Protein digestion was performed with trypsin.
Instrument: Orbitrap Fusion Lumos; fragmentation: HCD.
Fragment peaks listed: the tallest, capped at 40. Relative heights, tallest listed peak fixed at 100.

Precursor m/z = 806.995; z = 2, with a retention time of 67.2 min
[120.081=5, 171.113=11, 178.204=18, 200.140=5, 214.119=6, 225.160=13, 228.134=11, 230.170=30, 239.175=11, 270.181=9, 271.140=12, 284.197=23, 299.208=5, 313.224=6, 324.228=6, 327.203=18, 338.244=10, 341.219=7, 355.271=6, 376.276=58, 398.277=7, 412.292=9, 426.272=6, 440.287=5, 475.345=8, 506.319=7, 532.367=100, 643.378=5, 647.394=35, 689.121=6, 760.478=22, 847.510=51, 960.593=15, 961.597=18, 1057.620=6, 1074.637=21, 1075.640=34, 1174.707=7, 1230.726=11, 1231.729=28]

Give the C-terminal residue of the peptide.
Lysine (K).

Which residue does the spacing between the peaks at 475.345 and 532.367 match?
That is a gap of 57.022, so it matches glycine (G) (residue mass 57.021).

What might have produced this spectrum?
LGLVGVNLSLDGVK[TMT6plex]
ID confidence: 0.99

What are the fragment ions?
{"532.37": "y3", "376.28": "y1", "847.51": "y6", "647.39": "y4", "230.17": "whole tag", "284.20": "b3", "760.48": "y5", "1074.64": "y8", "327.20": "internal-VNL", "961.60": "y7 M+1", "960.59": "y7", "271.14": "internal-GVN", "228.13": "internal-NL", "171.11": "b2", "1230.73": "y10", "270.18": "internal-GLV", "412.29": "a5", "475.35": "y2", "214.12": "internal-VN", "1057.62": "y8-NH3", "200.14": "internal-NL-CO", "440.29": "b5"}